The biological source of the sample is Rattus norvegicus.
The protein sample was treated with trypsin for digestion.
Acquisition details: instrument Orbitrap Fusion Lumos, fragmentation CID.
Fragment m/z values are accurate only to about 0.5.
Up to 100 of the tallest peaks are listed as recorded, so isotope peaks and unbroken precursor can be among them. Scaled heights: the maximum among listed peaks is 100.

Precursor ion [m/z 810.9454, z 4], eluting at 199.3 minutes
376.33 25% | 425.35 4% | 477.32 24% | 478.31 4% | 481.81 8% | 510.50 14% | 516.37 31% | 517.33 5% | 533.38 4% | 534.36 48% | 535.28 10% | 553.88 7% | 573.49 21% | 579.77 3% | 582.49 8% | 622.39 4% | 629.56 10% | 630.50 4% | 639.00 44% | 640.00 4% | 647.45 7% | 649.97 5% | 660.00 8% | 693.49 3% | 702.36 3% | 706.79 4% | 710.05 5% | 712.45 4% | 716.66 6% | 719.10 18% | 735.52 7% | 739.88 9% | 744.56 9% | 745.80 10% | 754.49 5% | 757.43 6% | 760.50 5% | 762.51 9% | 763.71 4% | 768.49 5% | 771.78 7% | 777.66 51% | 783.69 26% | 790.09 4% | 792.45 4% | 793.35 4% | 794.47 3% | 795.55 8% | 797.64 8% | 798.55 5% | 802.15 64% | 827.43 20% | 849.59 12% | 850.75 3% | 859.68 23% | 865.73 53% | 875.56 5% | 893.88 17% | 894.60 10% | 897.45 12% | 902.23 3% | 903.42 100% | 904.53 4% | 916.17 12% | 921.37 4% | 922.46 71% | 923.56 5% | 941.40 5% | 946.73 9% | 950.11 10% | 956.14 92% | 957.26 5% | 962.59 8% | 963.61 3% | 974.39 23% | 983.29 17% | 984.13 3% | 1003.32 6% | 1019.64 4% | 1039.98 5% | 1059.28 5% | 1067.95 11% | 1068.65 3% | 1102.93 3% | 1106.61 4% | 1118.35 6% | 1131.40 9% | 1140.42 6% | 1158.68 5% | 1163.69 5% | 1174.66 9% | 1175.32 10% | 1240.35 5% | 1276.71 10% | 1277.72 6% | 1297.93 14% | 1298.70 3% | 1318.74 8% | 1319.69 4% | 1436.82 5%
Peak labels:
- y1, 376.33
- y2, 477.32
- y3, 534.36
- y4, 647.45
- y5, 762.51
- y12++, 903.42
- y13++, 983.29
- b4, 622.39
- b5, 735.52
- b6, 792.45
- b7, 849.59
- b8, 962.59
- b9, 1019.64
- b9++, 510.50
- b10, 1106.61
- b11, 1163.69
- b12, 1276.71
- b12++, 639.00
- b13, 1436.82
- b13++, 719.10
- b19++, 1174.66
- b20++, 1240.35
- b21++, 1297.93
- y3-H2O, 516.37
- y4-H2O, 629.56
- y5-H2O, 744.56
- y6-H2O, 875.56
- y17-H2O++, 1131.40
- b3-H2O, 533.38
- b17++ or y15++, 1067.95
- y2 M+1, 478.31
- y3 M+1, 535.28
- y4-H2O M+1, 630.50
- y5 M+1, 763.71
- b7 M+1, 850.75
- b8 M+1, 963.61
- b12 M+1, 1277.72
Peptide call: (+229.16)-SAYALGGLGSGIC(+57.02)PNK(+229.16)ETLMDLGTK(+229.16)
Probability: 0.99
Molecular formula: C133[13C]12H241N32[15N]3O43S2
Precursor mass error: +0.7 ppm
Cleavages seen: 16 of 24
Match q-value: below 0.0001
Organism: Rattus norvegicus
Neutral mass: 3239.752 Da
Order not fixed by the main ion series: S1-A4, P14-L19